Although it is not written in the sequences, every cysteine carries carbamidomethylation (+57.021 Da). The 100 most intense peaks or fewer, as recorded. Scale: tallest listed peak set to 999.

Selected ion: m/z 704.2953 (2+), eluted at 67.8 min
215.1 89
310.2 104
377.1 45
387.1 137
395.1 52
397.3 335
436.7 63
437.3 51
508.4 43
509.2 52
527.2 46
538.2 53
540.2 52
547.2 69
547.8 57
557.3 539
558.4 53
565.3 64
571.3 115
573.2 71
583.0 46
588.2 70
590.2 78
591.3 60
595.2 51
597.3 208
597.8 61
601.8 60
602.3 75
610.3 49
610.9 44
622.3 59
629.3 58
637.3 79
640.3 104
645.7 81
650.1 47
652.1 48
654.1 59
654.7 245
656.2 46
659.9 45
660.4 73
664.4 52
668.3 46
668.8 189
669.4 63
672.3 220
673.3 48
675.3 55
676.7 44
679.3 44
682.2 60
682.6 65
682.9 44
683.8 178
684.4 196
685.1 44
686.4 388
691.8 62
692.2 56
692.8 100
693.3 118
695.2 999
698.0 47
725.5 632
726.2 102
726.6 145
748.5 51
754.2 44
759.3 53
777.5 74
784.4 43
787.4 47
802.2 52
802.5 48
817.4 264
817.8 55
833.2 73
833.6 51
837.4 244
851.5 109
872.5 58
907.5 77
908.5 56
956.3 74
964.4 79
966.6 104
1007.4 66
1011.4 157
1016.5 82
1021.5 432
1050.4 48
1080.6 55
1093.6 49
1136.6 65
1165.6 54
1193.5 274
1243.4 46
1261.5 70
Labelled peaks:
310.2 y2
397.3 y3
557.3 y4
817.4 y6
964.4 y7
1021.5 y8
1136.6 y9
1193.5 y10
597.3 y10++
654.7 y11++
215.1 b2
387.1 b4
851.5 b8
1011.4 b9
1261.5 b11
540.2 y4-NH3
573.2 b6-H2O
695.2 prec-H2O++
558.4 y4 iso1
What it could be: {"VDGDGM[Oxidation]LFCSYK": 0.99}
PTMs: oxidation on M6
Elemental formula: C60H90N14O21S2
Calculated mass: 1406.5846 Da
Precursor error: -6.1 ppm
Cleavages seen: 10 of 11
From protein: Uncharacterized protein (AB1Y20_001295, A0AB34K7E0)
Protein's organism: Prymnesium parvum
Precursor neutral mass: 1406.576 Da
Residues the ladder does not order: L7-F8

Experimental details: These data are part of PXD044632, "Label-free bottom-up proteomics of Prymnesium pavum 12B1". Taxon: Prymnesium parvum. Experimental condition: strain: 12B1; material: lyophilized cell pellet; extract: tryptic peptides (urea/SDS lysate). Protein cleavage by trypsin. MS/MS on Orbitrap Fusion, fragmentation by CID. Low-resolution MS/MS; allow 0.5 m/z on fragment masses.